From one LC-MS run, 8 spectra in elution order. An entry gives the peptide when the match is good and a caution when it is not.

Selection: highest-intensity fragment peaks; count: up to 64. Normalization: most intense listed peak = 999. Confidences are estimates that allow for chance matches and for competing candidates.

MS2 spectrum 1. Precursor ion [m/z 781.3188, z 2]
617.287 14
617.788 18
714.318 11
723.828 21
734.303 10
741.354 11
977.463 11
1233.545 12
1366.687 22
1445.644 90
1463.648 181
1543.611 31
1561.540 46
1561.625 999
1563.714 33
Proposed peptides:
  TES(+79.97)STEGKEQEEK, probability 25%
  TESS(+79.97)TEGKEQEEK, probability 20%
  TESST(+79.97)EGKEQEEK, probability 15%
  another sequence or form, probability 40%
Positional isomers that this scan does not fully resolve.
Measured neutral mass: 1560.623 Da
Ions assigned, taking the likeliest candidate: 1233.545 = y11-H3PO4 | 617.287 = y11-H3PO4^2 | 1561.625 = p | 617.788 = y11-H3PO4^2 13C

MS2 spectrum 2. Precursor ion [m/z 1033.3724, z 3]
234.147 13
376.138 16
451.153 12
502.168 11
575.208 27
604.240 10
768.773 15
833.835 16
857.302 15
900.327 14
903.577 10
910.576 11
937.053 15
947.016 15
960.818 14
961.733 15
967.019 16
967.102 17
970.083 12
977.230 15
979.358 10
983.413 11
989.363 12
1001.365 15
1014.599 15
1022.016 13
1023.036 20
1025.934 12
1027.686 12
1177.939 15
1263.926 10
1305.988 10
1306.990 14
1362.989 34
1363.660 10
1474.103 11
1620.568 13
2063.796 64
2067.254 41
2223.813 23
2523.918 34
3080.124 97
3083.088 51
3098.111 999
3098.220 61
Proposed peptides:
  DSGNNSGDQATEEEEGGY(+79.97)SC(+57.02)GTAESHDSK, probability 50%
  another sequence or form, probability 50%
Measured neutral mass: 3097.095 Da
Ions assigned: 234.147 = y2 | 2223.813 = y20 | 2523.918 = y23 | 1305.988 = y24^2 | 1362.989 = y25^2 | 947.016 = y26^3 | 575.208 = b6 | 1620.568 = b16 | 857.302 = b9-H2O | 1027.686 = p-NH3^3 | 3098.111 = p

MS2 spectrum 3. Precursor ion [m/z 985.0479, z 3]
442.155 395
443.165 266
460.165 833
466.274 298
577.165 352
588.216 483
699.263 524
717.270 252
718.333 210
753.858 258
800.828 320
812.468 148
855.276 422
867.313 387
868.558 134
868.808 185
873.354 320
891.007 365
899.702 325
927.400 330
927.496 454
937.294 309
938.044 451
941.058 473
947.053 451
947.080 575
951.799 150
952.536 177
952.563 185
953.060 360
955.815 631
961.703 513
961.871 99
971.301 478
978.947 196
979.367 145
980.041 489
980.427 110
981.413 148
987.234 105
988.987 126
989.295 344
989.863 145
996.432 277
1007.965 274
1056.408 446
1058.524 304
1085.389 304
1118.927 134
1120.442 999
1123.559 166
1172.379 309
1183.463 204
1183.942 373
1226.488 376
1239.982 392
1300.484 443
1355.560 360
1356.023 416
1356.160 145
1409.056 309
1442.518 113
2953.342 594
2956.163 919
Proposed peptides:
  DQSEQETSDADQHVTSNASDSESSY(+79.97)R, probability 20%
  DQSEQETSDADQHVTSNAS(+79.97)DSESSYR, probability 15%
  DQSEQETSDADQHVTSNASDS(+79.97)ESSYR, probability 10%
  another sequence or form, probability 55%
Positional isomers that this scan does not fully resolve.
Measured neutral mass: 2952.122 Da
Ions assigned, taking the likeliest candidate: 1118.927 = y20^2 | 1183.463 = y21^2 | 460.165 = b4 | 588.216 = b5 | 717.270 = b6 | 442.155 = b4-H2O | 699.263 = b6-H2O | 979.367 = p-NH3^3

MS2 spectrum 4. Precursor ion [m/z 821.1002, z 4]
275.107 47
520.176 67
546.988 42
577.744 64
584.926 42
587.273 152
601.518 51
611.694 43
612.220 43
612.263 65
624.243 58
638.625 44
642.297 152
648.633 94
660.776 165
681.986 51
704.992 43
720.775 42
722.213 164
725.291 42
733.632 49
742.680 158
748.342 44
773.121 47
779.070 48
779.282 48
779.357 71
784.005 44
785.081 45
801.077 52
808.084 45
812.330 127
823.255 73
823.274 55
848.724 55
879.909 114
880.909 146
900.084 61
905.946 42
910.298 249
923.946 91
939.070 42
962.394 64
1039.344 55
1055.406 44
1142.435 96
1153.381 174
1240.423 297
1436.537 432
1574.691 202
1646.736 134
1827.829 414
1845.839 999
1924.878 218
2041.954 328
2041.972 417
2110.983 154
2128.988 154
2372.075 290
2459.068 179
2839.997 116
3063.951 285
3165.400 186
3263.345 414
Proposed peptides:
  SPSPSSPAAVNHHSSSDISPVSNESTS(+79.97)SS(+79.97)PGK, probability 40%
  SPSPSSPAAVNHHSSSDISPVSNESTSS(+79.97)S(+79.97)PGK, probability 40%
  SPSPSSPAAVNHHSSSDISPVSNESTS(+79.97)S(+79.97)SPGK, probability 5%
Positional isomers that this scan does not fully resolve.
Protein: Peroxisomal membrane protein PEX14 (PEX14, O75381)
Location: 247-278
Measured neutral mass: 3280.372 Da
Ions assigned, taking the likeliest candidate: 722.213 = y6 | 823.255 = y7 | 910.298 = y8 | 1039.344 = y9 | 520.176 = y9^2 | 1153.381 = y10 | 1240.423 = y11 | 1436.537 = y13 | 879.909 = b18^2 | 1845.839 = b19 | 2041.954 = b21 | 2128.988 = b22 | 748.342 = b23^3 | 2372.075 = b24 | 2459.068 = b25 | 624.243 = y6-H3PO4 | 725.291 = y7-H3PO4 | 812.330 = y8-H3PO4 | 1055.406 = y10-H3PO4 | 1142.435 = y11-H3PO4 | 611.694 = y11-H2O^2 | 1827.829 = b19-H2O | 1924.878 = b20-H2O | 2110.983 = b22-H2O

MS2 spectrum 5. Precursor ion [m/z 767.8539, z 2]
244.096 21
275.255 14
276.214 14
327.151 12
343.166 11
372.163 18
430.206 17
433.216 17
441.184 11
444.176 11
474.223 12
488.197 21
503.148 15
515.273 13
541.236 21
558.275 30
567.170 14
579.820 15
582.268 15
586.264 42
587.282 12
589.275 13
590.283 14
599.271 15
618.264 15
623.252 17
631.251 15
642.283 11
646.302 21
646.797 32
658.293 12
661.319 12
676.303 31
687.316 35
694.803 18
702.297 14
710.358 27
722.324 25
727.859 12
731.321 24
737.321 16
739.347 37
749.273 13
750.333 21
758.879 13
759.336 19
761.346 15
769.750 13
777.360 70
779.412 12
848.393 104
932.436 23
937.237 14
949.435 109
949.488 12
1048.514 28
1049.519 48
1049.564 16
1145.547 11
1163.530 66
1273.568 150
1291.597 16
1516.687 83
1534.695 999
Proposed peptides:
  GWQDVTATSAY(+79.97)KK, probability 99%
Calculated mass: 1533.6865 Da
Protein: Tumor protein D52 (TPD52, P55327)
Location: 126-138
Measured neutral mass: 1533.693 Da
Ions assigned: 589.275 = y4 | 676.303 = y5 | 777.360 = y6 | 848.393 = y7 | 949.435 = y8 | 1048.514 = y9 | 1163.530 = y10 | 582.268 = y10^2 | 1291.597 = y11 | 646.302 = y11^2 | 739.347 = y12^2 | 372.163 = b3 | 586.264 = b5 | 687.316 = b6 | 694.803 = b12^2 | 658.293 = y5-H2O | 1273.568 = y11-H2O | 759.336 = p-NH3^2 | 1534.695 = p

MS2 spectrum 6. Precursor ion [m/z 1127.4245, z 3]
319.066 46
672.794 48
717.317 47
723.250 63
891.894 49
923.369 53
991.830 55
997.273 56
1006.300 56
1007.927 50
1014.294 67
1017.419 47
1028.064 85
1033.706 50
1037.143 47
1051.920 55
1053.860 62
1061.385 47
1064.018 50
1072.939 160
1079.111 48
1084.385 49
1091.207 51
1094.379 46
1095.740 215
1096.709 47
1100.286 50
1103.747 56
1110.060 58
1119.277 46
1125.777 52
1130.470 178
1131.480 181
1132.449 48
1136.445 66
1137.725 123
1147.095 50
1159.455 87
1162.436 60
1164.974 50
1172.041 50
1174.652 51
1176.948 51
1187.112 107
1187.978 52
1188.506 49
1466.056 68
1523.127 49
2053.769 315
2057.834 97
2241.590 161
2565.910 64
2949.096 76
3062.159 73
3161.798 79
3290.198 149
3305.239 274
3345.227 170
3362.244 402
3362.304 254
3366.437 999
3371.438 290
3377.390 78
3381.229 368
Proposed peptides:
  FPSGNQGGAGPSQGSGGGTGGSVY(+79.97)TEDNDDDLY(+79.97)G, probability 45%
  another sequence or form, probability 55%
Measured neutral mass: 3379.252 Da
Ions assigned: 319.066 = y2 | 1006.300 = y8 | 2949.096 = b31 | 3062.159 = b32 | 3305.239 = b33

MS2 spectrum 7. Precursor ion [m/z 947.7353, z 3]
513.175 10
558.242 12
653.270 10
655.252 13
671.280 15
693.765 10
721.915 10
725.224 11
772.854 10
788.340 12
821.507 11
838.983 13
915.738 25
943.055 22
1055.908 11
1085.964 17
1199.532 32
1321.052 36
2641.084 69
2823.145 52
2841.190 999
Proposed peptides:
  SIY(+79.97)NLNEDEELTHY(+79.97)GQSLADIEK, probability 50%
  SIY(+79.97)NLNEDEELTHYGQS(+79.97)LADIEK, probability 5%
  another sequence or form, probability 45%
Positional isomers that this scan does not fully resolve.
Measured neutral mass: 2840.184 Da
Ions assigned, taking the likeliest candidate: 1085.964 = y18^2 | 1199.532 = y20^2 | 2641.084 = y21 | 1321.052 = y21^2 | 671.280 = b5 | 653.270 = b5-H2O | 2841.190 = p

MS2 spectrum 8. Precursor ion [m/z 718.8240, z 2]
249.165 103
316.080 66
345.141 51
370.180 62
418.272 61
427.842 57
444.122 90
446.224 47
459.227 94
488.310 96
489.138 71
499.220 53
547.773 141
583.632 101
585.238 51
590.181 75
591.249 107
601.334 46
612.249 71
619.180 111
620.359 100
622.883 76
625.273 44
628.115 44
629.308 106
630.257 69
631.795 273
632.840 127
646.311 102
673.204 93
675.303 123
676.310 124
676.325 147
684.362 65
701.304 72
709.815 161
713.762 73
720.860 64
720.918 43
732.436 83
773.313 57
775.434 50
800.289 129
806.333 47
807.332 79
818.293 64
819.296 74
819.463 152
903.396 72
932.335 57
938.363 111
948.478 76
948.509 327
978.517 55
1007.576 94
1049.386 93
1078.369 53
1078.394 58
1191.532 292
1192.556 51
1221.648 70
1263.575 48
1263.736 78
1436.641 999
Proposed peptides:
  SSAY(+79.97)ESLMEIVK, probability 99%
Calculated mass: 1435.6306 Da
Protein: Importin subunit beta-1 (KPNB1, Q14974)
Location: 526-537
Measured neutral mass: 1435.633 Da
Ions assigned: 488.310 = y4 | 732.436 = y6 | 819.463 = y7 | 948.509 = y8 | 1191.532 = y9 | 631.795 = y10^2 | 675.303 = y11^2 | 489.138 = b4 | 818.293 = b7 | 1078.369 = b9 | 601.334 = y5-H2O | 800.289 = b7-H2O | 709.815 = p-H2O^2 | 1436.641 = p

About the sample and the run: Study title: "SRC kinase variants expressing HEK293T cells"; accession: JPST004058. The sample comes from Homo sapiens. Proteins were cut into peptides with trypsin.